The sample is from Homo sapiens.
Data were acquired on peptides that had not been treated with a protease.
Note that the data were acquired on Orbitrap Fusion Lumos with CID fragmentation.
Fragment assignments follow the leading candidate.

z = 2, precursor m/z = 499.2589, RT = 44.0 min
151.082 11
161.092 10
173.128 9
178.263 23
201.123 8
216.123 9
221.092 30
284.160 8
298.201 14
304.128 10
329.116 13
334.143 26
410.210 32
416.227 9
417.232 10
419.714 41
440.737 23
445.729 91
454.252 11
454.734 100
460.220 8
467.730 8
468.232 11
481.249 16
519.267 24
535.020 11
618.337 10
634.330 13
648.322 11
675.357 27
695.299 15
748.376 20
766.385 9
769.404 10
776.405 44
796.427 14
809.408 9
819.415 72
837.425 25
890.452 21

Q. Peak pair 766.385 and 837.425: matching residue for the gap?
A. Gap 71.040: alanine (A), residue mass 71.037.

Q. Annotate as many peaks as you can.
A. {"y_2": 161.092, "a_2": 201.123, "b_7-H2O^2": 410.210, "b_8-H2O^2": 445.729, "b_8^2": 454.734, "b_6-H2O": 748.376, "b_6": 766.385, "y_7": 769.404, "b_7-H2O": 819.415, "b_7": 837.425, "b_8-H2O": 890.452}

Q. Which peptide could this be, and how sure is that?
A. EVARFYAAA, probability 99%

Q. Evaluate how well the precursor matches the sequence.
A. The calculated m/z is 499.2587, so the error is +0.4 ppm.

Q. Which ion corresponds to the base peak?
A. The peak at m/z 454.734 is the ion b_8^2, which here means the first 8 residues (EVARFYAA), charge 2+.

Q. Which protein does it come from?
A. Folate receptor alpha (FOLR1, P15328), residues 224 to 232; it is shared, with other genes numbering 1.

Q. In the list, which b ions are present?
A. b6, b7 and b8.